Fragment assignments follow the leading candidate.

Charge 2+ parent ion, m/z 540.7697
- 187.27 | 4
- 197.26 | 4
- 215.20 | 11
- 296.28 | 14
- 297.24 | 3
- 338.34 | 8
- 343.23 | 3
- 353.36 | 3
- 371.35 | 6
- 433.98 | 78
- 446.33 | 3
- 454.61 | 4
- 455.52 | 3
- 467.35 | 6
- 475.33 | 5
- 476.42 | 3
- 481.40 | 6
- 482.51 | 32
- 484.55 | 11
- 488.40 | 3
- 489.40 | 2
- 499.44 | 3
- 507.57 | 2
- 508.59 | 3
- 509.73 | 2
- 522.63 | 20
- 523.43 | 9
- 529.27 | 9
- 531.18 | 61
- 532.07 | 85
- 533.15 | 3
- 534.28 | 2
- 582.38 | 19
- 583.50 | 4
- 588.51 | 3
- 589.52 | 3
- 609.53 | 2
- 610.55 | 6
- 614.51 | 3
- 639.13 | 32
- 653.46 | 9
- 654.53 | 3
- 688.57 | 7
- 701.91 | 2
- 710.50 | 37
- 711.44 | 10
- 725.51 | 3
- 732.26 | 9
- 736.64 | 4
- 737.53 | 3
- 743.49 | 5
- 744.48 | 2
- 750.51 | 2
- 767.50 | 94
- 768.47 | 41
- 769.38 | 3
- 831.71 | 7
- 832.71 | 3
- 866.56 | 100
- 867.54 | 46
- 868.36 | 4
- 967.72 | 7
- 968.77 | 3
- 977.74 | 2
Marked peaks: y2 338.34, y3 467.35, y4 582.38, y5 653.46, y6 710.50, y7 767.50, y8 866.56, y8++ 433.98, y9 967.72, y9++ 484.55, b2 215.20, b4 371.35, b6 499.44, b7 614.51, b8 743.49, y7-NH3 750.51, b2-H2O 197.26, b3-H2O 296.28, b4-H2O 353.36, b6-H2O 481.40, b8-H2O 725.51, a2 187.27, precursor-H2O++ 532.07, y4 isotope 583.50, y5 isotope 654.53, y6 isotope 711.44, b8 isotope 744.48, y7 isotope 768.47, y8 isotope 867.54, y9 isotope 968.77
Possible peptides:
#1 LTVGGADEYR (0.99)
PTMs: none | Elemental formula: C46H73N13O17 | Theoretical neutral mass: 1079.5247 Da | Explained intensity: 70% | Protein's organism: Selaginella moellendorffii | Precursor neutral mass: 1079.525 Da

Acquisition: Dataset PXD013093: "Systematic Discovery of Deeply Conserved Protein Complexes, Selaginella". The analysed material came from Selaginella moellendorffii. Sample conditions: run type: fraction series; material: green tissue; extract: native protein extract, size exclusion chromatography; fraction: SEC fraction 05. Proteolytic enzyme: trypsin. Instrument of acquisition: Orbitrap Fusion Lumos. Fragment tolerance: 0.5 m/z.